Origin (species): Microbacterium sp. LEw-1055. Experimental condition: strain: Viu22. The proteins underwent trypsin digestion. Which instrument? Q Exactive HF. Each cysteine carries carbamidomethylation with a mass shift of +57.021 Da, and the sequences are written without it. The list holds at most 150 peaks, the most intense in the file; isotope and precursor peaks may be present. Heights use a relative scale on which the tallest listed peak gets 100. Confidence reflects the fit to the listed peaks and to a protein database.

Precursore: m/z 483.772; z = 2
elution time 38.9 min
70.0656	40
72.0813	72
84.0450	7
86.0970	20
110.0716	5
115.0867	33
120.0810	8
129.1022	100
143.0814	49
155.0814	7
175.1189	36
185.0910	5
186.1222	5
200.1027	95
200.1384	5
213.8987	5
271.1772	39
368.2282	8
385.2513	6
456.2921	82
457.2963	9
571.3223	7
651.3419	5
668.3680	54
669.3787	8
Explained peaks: immonium P 70.0656 | immonium V 72.0813 | immonium L/I 86.0970 | a_2 115.0867 | b_2 143.0814 | y_1 175.1189 | b_3 200.1027 | y_2-NH3 271.1772 | y_3-NH3 368.2282 | y_3 385.2513 | y_4 456.2921 | y_4 iso1 457.2963 | y_5 571.3223 | y_6-NH3 651.3419 | y_6 668.3680
Possible sequences:
1. AAGVPDAPIR, 99%
Monoisotopic mass: 965.5294 Da
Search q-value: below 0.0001